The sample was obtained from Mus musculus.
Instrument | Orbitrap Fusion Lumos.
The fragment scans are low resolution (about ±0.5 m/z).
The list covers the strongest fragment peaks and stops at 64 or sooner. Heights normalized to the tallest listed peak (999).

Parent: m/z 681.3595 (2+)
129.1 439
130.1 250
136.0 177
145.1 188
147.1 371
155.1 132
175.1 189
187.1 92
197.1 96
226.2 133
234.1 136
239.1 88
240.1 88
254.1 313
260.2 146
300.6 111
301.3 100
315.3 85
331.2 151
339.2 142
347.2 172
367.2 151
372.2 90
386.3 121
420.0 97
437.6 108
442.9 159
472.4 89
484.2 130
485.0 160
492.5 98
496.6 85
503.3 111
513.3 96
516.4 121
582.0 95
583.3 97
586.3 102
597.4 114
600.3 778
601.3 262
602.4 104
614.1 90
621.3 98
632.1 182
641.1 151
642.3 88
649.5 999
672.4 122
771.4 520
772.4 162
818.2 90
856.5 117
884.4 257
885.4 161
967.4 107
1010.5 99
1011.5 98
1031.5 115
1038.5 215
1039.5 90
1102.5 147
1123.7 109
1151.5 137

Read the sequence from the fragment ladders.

Neutral mass 1360.704 Da (precursor m/z 681.3595, 2+).

Beginning at water plus a proton (19.018), read the y ions from the C-terminus:
y1 147.1: +128.1 = K/Q
y2 260.2: +113.1 = L/I
y3 331.2: +71.0 = A
End of the y ladder to MH+: 1030.5 = an unread stretch

b ladder (N-terminus first), start = proton (1.007):
b(n) 513.3: +512.3 = an unread stretch
b(n) 771.4: +258.1 = maybe E + E
b(n) 884.4: +113.0 = L/I
b(n) 1031.5: +147.1 = maybe F, or M(+15.99)
b(n) 1102.5: +71.0 = A
Gap between the last b ion and the whole peptide (MH+, less water): 241.2 = a gap that fits K/Q + L/I (order open)

The steps fix [512.3][258.1]L[147.1]AL(K/Q), where a mass stands for residues that they leave open. Leu and Ile weigh the same, so both are written L.

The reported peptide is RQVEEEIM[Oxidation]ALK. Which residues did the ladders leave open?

512.3 = RQVE (calculated 512.271)
258.1 = EE (calculated 258.085)
147.1 = M[Oxidation] (calculated 147.035)
The peptide's calculated mass is 1360.702 Da.

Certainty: 99%
Peak assignments:
* 129.1 = a1
* 147.1 = y1
* 260.2 = y2
* 331.2 = y3
* 367.2 = b3-NH3
* 513.3 = b4
* 672.4 = precursor-H2O^2+
* 771.4 = b6
* 772.4 = b6 M+1
* 856.5 = a7
* 884.4 = b7
* 885.4 = b7 M+1
* 1031.5 = b8
* 1102.5 = b9